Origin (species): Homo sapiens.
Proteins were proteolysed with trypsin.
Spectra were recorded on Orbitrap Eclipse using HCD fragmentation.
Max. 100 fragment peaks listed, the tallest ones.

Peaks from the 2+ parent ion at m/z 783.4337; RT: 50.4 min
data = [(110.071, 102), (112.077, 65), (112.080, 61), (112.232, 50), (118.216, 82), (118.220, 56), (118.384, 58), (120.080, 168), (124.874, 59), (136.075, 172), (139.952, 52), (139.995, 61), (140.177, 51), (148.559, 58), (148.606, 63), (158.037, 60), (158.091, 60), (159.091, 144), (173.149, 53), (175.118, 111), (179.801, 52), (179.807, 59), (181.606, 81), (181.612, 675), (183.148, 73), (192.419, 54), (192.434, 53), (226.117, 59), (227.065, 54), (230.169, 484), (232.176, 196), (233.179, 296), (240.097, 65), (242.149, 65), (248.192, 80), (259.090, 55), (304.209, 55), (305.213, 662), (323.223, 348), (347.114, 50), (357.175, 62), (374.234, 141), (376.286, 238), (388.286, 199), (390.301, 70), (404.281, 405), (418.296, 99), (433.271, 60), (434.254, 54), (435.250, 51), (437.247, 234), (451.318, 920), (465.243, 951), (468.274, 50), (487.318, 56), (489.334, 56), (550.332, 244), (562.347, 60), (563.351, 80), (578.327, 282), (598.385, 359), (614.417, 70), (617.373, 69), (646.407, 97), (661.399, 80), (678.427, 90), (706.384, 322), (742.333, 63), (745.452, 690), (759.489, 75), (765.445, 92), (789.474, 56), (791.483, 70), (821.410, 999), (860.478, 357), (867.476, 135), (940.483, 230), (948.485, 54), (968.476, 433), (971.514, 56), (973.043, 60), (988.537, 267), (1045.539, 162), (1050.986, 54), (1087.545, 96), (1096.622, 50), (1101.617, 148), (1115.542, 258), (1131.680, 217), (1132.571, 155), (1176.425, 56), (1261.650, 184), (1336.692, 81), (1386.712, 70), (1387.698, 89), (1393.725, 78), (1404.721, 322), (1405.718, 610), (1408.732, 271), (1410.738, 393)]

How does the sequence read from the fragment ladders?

Precursor neutral mass is 1564.853 Da (m/z 783.4337, charge state 2+).

Starting from water plus a proton (19.018), the y series reads from the C-terminus:
y1 451.318: +432.300 = K(+304.21)
y2 598.385: +147.067 = F
y3 745.452: +147.067 = F
y4 860.478: +115.026 = D
y5 988.537: +128.059 = Q
y6 1101.617: +113.080 = L/I
How far from the last y ion to MH+? 464.24 = C(+57.02) with the terminal +304.21

In the b series, reading runs from the N-terminus and begins at a proton (1.007):
b1 465.243: +464.236 = C(+57.02) with the terminal +304.21
b2 578.327: +113.084 = L/I
b3 706.384: +128.057 = Q
b4 821.410: +115.026 = D
b5 968.476: +147.066 = F
b6 1115.542: +147.066 = F
Remainder from the last b ion to MH+ minus water: 432.31 = K(+304.21)

Sequence matched: (+304.21)-C(+57.02)IQDFFK(+304.21) (theoretical mass 1564.857 Da). The masses do not tell L from I, so that choice is not read from the ladders.

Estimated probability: 0.99
Peak labels: 821.41 b4; 465.24 b1; 451.32 y1; 745.45 y3; 305.21 tag ion; 968.48 b5; 598.39 y2; 860.48 y4; 706.38 b3; 578.33 b2; 988.54 y5; 1115.54 b6; 550.33 a2; 437.25 a1; 940.48 a5; 120.08 imm F; 1101.62 y6; 1087.55 a6; 357.18 internal IQD; 971.51 y5-NH3